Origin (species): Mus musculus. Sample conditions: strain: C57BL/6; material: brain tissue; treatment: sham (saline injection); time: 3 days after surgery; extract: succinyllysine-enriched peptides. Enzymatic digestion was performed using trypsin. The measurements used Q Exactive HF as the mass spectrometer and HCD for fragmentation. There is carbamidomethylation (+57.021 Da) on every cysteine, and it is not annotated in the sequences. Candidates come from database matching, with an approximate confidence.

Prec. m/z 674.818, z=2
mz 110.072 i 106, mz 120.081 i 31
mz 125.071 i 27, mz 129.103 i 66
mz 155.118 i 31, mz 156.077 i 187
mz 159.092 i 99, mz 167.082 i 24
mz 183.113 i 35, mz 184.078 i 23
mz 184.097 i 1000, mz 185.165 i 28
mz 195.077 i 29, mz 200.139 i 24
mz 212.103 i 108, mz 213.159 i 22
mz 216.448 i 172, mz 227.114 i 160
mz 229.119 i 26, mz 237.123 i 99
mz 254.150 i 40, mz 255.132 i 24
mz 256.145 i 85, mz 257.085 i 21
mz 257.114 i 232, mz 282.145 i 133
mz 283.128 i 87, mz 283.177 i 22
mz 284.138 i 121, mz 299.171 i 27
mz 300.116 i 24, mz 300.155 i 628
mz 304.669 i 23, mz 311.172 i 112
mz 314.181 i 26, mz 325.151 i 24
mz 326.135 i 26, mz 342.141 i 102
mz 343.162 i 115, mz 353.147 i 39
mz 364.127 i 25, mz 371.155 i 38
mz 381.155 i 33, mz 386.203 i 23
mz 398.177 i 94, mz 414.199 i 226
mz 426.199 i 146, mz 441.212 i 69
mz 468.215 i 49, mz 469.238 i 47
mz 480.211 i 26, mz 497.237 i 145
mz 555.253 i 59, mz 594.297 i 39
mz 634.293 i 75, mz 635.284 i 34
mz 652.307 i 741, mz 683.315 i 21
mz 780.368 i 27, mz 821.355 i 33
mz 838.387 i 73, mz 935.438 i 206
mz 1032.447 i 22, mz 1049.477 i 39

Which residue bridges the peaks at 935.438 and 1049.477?
Observed 114.039, residue mass 114.043, matched to asparagine (N).

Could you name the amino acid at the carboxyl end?
H (histidine).

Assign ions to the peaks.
{"y1 +H": 156.077, "y2 +A": 227.114, "y3 +D": 342.141, "y4 +V": 441.212, "y5 +N": 555.253, "y6 +P": 652.307, "y7 +W": 838.387, "y8 +P": 935.438, "y9 +N": 1049.477, "b2 +AK[Succinyl]": 300.155, "b3 +N": 414.199, "y6-H2O": 634.293, "y6-NH3": 635.284, "y7-NH3": 821.355, "y9-NH3": 1032.447, "b2-H2O": 282.145, "b2-NH3": 283.128, "a3": 386.203, "int NP": 212.103, "int PW-CO": 256.145, "int PW": 284.138, "int PNV": 311.172, "int K[Succinyl]N": 343.162, "int PNVD": 426.199, "int PNVDA": 497.237, "imm H": 110.072, "imm W": 159.092}

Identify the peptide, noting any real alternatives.
AK[Succinyl]NPWPNVDAH
How sure: highly likely
Lower-ranked matches: -

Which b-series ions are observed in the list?
b2 and b3.